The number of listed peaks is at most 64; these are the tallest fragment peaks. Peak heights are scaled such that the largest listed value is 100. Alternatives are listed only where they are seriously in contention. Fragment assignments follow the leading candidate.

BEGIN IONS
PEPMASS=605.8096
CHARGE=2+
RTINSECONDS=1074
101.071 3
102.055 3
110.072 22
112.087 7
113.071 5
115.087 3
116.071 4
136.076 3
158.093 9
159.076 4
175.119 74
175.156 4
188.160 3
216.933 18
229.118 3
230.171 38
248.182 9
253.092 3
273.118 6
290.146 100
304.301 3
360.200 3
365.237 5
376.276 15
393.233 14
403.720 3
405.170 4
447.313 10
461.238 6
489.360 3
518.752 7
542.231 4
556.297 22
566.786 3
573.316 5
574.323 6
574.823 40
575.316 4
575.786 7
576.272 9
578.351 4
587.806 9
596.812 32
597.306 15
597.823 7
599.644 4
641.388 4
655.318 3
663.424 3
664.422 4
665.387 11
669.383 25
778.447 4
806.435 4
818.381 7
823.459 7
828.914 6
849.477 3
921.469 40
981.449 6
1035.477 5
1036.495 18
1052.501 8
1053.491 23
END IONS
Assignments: 175.119 [y1+], 290.146 [y2+], 405.170 [y3+], 542.231 [y4+], 655.318 [y5+], 818.381 [y6+], 393.233 [b1+], 556.297 [b2+], 669.383 [b3+], 806.435 [b4+], 403.720 [b4++], 921.469 [b5+], 461.238 [b5++], 1036.495 [b6+], 518.752 [b6++], 158.093 [y1-NH3+], 273.118 [y2-NH3+], 365.237 [a1+], 641.388 [a3+], 778.447 [a4+], 253.092 [int. HD], 110.072 [H immonium], 112.087 [R-NH3 immonium], 136.076 [Y immonium], 230.171 [cleaved tag]
Match: (tmt)-YYLHDDR (firm)
Mods: a TMT 6/10/11-plex tag on the N-terminus
Calculated monoisotopic mass: 1209.5981 Da
Mass error: +5.4 ppm
Intensity explained: 58%
Bond coverage: 6 of 6
Order not fixed by the main ion series: none

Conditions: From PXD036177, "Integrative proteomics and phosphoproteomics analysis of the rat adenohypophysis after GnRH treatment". The sample comes from Rattus norvegicus. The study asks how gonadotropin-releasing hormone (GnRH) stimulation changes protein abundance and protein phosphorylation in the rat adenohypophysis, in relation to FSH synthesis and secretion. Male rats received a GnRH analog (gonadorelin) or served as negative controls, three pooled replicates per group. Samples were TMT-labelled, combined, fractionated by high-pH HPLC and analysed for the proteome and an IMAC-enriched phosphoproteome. Recorded for this sample: material: adenohypophysis; multiplexed conditions: negative control and GnRH (gonadorelin) treated. Digestion enzyme: trypsin. Which instrument and fragmentation? Q Exactive HF and HCD.